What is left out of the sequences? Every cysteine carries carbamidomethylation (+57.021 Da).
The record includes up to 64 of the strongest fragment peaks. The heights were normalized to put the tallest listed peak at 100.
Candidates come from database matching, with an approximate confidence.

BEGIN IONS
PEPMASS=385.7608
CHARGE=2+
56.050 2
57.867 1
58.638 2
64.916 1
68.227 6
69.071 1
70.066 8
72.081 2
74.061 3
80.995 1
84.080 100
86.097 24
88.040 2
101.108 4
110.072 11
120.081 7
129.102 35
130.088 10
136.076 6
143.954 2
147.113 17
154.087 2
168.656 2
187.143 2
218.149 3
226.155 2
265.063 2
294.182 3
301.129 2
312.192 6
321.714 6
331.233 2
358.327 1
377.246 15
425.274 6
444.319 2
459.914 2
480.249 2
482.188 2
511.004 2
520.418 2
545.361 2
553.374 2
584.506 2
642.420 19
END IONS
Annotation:
147.11,y1 +K
218.15,y2 +A
331.23,y3 +I
444.32,y4 +L
545.36,y5 +T
642.42,y6 +P
321.71,y6²⁺
226.16,b2 +KP
553.37,b5 +TLI
129.10,y1-H2O
130.09,y1-NH3
101.11,a1
377.25,parent-NH3²⁺
294.18,internal-PTL-H2O
312.19,internal-PTL
425.27,internal-PTLI
70.07,immonium P
74.06,immonium T
84.08,immonium K-NH3
86.10,immonium L/I
Leading candidate: KPTLIAK - confident, 99%
Mods: none | Calculated mass: 769.5062 Da | Precursor error: +1.1 ppm

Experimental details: Species of origin: Xenopus laevis. The study asks how folate receptor 1 (FOLR1) acts during neural tube formation beyond its role in folate transport. FOLR1 was immunoprecipitated from lysates of neurulating Xenopus laevis embryos, and the co-precipitated proteins were identified by LC-MS/MS. Control immunoprecipitations used anti-GFP antibody or normal rabbit IgG. The enzyme used for digestion was trypsin. The experiment used Q Exactive as its mass spectrometer.